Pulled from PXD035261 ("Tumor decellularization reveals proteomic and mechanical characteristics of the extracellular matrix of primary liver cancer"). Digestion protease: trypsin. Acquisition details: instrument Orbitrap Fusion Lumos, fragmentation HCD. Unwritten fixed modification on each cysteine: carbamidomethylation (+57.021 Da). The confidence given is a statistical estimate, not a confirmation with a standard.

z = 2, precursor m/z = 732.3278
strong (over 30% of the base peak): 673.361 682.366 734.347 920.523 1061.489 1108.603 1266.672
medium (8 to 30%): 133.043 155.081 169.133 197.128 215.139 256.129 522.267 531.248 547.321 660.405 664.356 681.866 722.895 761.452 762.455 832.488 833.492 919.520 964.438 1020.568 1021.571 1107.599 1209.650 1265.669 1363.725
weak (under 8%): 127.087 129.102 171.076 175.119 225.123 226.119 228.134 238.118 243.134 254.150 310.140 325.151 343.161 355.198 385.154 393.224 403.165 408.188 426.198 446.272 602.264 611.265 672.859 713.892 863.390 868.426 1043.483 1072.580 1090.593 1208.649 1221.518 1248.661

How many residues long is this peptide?
12 amino acid residues.

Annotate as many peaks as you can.
175.119 = y1 +R; 393.224 = y3 +AF; 522.267 = y4 +E; 734.347 = y6 +PD; 863.390 = y7 +E; 964.438 = y8 +T; 1061.489 = y9 +P; 531.248 = y9++; 1221.518 = y10 +C; 611.265 = y10++; 243.134 = b2 +EL; 403.165 = b3 +C; 1043.483 = y9-H2O; 602.264 = y10-H2O++; 225.123 = b2-H2O; 385.154 = b3-H2O; 215.139 = a2; 133.043 = imm. C(cam)

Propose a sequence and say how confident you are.
ELCPTEPDEAFR, 0.99

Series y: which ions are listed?
y1, y3, y4, y6, y7, y8, y9 and y10.

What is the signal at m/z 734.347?
mz=734.347; ion=y6; description=the last 6 residues (PDEAFR), charge 1+

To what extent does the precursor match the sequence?
The calculated m/z equals 732.3272; accordingly, the error equals +0.8 ppm.

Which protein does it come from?
Fibrillin-1 (FBN1, P35555), residues 2097 to 2108.